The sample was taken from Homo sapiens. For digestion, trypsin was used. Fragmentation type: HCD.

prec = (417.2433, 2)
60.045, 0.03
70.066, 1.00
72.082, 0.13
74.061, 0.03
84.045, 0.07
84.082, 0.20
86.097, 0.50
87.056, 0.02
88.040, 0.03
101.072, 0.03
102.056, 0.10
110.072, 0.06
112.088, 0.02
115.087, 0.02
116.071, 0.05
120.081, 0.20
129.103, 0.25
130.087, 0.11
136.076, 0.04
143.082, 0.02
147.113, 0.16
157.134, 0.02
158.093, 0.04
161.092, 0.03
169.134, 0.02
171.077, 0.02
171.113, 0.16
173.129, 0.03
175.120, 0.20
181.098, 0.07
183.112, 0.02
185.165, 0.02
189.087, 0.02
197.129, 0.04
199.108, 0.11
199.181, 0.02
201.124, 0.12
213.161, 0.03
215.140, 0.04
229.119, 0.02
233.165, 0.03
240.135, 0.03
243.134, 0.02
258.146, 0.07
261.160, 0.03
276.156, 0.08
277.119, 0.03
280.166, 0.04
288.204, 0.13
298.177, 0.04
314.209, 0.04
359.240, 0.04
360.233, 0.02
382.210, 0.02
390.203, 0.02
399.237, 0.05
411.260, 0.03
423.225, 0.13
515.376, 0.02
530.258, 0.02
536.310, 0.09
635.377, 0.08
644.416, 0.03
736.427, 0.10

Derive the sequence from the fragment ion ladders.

Precursor m/z 417.2433 at 2+ works out to 832.472 Da neutral mass.

In the y series, reading runs from the C-terminus and begins at water plus a proton (19.018):
y1 147.113: +128.095 = K
y2 276.156: +129.043 = E
y3 423.225: +147.069 = F
y4 536.310: +113.085 = L/I
y5 635.377: +99.067 = V
y6 736.427: +101.050 = T
From the final y ion to the whole peptide (MH+): 97.05 = P

From the N-terminus, the b series, with one proton (1.007) as its origin:
b2 199.108: +198.101 = a gap that may be P + T (this step gives no order)
b3 298.177: +99.069 = V
b4 411.260: +113.083 = L/I
From the last b ion to the whole peptide (MH+ - H2O): 404.21 = a stretch that the mass alone does not identify

Peptide match PTVLFEK; calc. mass 832.469 Da. Note that the steps do not separate L from I.

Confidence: 99%
Fragment annotation: 147.11 (y1 +K), 276.16 (y2 +E), 423.23 (y3 +F), 536.31 (y4 +L), 635.38 (y5 +V), 736.43 (y6 +T), 199.11 (b2 +PT), 298.18 (b3 +V), 411.26 (b4 +L), 129.10 (y1-18), 130.09 (y1-17), 258.15 (y2-18), 181.10 (b2-18), 280.17 (b3-18), 171.11 (a2), 173.13 (int. TV-28), 183.11 (int. TV-18), 185.17 (int. VL-28), 201.12 (int. TV), 213.16 (int. VL), 233.17 (int. LF-28), 261.16 (int. LF), 277.12 (int. FE), 314.21 (int. TVL), 390.20 (int. LFE), 70.07 (imm. P), 72.08 (imm. V), 74.06 (imm. T), 84.05 (imm. E-18), 84.08 (imm. K-17), 86.10 (imm. L/I), 102.06 (imm. E), 120.08 (imm. F)